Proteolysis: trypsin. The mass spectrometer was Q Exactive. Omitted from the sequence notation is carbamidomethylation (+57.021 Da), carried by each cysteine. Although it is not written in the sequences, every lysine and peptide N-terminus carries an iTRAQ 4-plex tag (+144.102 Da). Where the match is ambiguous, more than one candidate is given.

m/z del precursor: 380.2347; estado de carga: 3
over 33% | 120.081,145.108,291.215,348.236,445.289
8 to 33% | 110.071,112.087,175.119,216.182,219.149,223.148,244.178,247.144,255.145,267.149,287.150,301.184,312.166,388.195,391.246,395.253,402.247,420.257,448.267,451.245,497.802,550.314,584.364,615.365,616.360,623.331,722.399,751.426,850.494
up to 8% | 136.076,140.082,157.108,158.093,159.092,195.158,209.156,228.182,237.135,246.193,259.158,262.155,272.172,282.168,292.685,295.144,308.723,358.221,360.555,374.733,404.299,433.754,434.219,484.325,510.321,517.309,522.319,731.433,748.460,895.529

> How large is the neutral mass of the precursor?
(m/z − 1.00728) × 3 = 1137.682 Da.

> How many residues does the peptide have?
It contains 7 residues.

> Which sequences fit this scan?
VFFRPGK
Match confidence: probable, 90%

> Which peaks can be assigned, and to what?
112.087  immonium R-17
120.081  immonium F
145.108  whole tag
216.182  a(1)
223.148  y(3)^2
244.178  b(1)
267.149  int FF-28
291.215  y(1)
292.685  y(4)-17^2
295.144  int FF
348.236  y(2)
374.733  y(5)^2
391.246  b(2)
445.289  y(3)
448.267  y(6)^2
451.245  int FFR
510.321  a(3)
584.364  y(4)-17
731.433  y(5)-17
748.460  y(5)
895.529  y(6)

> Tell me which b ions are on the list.
b1 and b2.

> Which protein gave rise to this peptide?
Unconventional myosin-VI (Myo6, Q64331), residues 756 to 762.